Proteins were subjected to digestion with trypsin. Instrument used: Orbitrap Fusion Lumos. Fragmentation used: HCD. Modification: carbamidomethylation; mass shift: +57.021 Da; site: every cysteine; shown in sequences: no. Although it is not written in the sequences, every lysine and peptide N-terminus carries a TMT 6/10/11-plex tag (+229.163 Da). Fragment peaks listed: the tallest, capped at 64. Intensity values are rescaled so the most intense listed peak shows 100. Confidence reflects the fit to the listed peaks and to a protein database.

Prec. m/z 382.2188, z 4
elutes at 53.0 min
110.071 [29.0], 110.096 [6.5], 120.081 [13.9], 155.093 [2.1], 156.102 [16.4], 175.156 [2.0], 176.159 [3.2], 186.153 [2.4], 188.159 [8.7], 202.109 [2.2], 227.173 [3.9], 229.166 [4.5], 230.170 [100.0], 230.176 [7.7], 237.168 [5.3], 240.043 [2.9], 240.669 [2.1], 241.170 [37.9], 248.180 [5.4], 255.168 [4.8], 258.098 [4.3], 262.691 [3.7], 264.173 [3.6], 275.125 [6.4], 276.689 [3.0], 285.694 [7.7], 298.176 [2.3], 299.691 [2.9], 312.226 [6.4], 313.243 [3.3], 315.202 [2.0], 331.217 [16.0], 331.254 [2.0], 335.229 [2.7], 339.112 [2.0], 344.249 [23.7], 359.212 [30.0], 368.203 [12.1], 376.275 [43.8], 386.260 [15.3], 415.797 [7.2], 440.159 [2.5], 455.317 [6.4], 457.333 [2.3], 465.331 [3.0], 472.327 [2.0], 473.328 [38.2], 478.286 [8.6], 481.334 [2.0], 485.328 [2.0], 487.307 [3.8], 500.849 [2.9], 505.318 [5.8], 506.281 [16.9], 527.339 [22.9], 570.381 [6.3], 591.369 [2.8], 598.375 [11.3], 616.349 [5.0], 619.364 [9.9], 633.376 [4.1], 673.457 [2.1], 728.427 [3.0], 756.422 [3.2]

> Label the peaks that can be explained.
imm H: 110.071
imm F: 120.081
intact tag: 230.170
a1: 331.217
b1: 359.212
y1: 376.275
a2: 478.286
y2-H2O: 487.307
y2: 505.318
b2: 506.281
a3: 591.369
y3-NH3: 616.349
b3: 619.364
y3: 633.376
a4: 728.427
b4: 756.422

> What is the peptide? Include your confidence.
EFLHHQEK, probability 99%

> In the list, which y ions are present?
y1, y2 and y3.

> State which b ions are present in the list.
b1, b2, b3 and b4.

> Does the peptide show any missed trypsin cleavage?
Zero.